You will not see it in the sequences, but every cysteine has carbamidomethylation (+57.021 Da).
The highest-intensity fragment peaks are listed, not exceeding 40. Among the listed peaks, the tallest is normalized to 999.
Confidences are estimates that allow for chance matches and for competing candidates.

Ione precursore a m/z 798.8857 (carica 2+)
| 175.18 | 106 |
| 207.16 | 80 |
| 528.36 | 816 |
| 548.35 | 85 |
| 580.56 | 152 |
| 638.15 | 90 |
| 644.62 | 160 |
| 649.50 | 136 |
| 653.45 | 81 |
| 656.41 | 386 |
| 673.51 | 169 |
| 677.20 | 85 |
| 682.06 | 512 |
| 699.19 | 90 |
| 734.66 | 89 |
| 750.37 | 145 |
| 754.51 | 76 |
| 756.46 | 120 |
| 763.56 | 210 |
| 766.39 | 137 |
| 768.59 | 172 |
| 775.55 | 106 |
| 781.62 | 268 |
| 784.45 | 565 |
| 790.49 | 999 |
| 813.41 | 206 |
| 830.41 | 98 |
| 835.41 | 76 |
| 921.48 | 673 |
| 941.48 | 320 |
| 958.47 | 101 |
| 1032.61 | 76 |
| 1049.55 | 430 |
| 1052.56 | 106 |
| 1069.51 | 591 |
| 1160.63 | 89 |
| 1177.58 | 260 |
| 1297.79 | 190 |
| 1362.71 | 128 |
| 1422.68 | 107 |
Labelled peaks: y1 (175.18) | y4 (528.36) | y5 (656.41) | y6 (784.45) | y7 (921.48) | y8 (1049.55) | y9 (1177.58) | y10++ (653.45) | y11 (1362.71) | y11++ (682.06) | y12++ (763.56) | b5 (548.35) | b7 (813.41) | b8 (941.48) | b9 (1069.51) | b12 (1422.68) | y6-H2O (766.39) | y8-NH3 (1032.61) | y9-NH3 (1160.63) | y12-H2O++ (754.51) | b9-NH3 (1052.56) | a2 (207.16)
Call: AYGQQQHQQPQQR (confidence 99%)
Modified residues: none; Theoretical neutral mass: 1595.7553 Da; Precursor error: +1.0 ppm; Backbone bonds with an ion: 10 of 12; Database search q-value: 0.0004; Organism: Pogona vitticeps; Precursor neutral mass: 1595.757 Da

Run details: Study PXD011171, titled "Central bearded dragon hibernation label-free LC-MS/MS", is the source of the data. The sample was obtained from Pogona vitticeps. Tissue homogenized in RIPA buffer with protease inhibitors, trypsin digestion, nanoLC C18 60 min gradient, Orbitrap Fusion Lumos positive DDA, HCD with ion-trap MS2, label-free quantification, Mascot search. The proteins were cleaved with trypsin. MS instrument: Orbitrap Fusion Lumos. Fragment tolerance: 0.5 m/z.